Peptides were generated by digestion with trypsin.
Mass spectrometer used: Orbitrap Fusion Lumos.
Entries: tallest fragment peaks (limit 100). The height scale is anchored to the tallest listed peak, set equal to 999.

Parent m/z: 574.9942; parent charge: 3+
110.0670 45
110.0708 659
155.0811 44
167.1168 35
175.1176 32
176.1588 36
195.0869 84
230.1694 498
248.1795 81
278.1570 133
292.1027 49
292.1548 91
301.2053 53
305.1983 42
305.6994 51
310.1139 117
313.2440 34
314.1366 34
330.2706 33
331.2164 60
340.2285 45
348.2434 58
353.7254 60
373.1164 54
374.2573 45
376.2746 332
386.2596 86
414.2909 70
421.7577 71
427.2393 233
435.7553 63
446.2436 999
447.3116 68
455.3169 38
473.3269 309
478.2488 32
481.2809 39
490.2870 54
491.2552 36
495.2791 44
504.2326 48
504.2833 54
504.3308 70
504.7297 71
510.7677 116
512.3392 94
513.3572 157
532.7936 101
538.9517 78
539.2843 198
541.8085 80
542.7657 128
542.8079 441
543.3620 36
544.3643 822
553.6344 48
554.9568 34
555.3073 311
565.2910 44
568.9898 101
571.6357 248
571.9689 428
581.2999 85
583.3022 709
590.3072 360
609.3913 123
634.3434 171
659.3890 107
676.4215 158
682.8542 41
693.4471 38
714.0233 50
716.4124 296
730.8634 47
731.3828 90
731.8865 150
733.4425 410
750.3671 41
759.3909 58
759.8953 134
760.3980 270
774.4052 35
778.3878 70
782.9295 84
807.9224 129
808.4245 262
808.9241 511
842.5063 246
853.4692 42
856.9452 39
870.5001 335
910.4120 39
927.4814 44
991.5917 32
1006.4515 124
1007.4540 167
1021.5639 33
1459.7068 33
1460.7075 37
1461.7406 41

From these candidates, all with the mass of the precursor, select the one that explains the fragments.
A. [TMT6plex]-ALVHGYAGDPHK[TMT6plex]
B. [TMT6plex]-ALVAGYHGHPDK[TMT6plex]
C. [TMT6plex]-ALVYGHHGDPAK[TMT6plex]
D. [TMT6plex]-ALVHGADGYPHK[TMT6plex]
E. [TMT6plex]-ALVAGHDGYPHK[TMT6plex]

Choice C ([TMT6plex]-ALVYGHHGDPAK[TMT6plex]).

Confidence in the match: 0.99
Fragment matches: 544.3643 y3 | 110.0708 imm. H | 230.1694 whole tag | 733.4425 b5 | 590.3072 b9^2 | 870.5001 b6 | 376.2746 y1 | 716.4124 y5 | 842.5063 a6 | 427.2393 y6^2 | 676.4215 b4 | 513.3572 b3 | 310.1139 internal HGD | 659.3890 y4 | 532.7936 b8^2 | 568.9898 parent-H2O^3 | 581.2999 b9-H2O^2 | 414.2909 b2 | 447.3116 y2 | 435.7553 b6^2 | 504.2833 b7^2 | 301.2053 b1 | 495.2791 b7-H2O^2 | 853.4692 y6